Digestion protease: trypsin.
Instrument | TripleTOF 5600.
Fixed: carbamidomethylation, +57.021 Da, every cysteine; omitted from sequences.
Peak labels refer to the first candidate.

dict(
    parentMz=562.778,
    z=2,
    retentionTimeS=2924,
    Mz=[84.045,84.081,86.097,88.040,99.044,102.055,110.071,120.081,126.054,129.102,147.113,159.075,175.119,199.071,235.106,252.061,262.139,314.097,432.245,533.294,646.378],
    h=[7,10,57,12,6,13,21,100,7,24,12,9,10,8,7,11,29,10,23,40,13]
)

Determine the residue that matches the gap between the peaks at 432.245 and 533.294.
The step is 101.049; threonine (T) has residue mass 101.048 and matches it.

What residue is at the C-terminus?
Lysine, K.

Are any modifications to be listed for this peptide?
No, nothing to report.

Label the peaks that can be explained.
147.113 = y1 +K; 262.139 = y2 +D; 432.245 = y4 +GL; 533.294 = y5 +T; 646.378 = y6 +L; 129.102 = y1-H2O; 199.071 = b2-H2O; 314.097 = b3-H2O; 102.055 = a1; 159.075 = int. TG; 84.045 = imm. E-H2O; 84.081 = imm. K-NH3; 86.097 = imm. L/I; 88.040 = imm. D; 120.081 = imm. F

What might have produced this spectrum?
ESDFLTGLDK - 99%

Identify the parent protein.
phosphoenolpyruvate--glycerone phosphotransferase (dhaL, A0A378A5B9), residues 22 to 31 (not unique: other genes encoding it, 4).

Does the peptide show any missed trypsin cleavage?
Missed cleavages: none.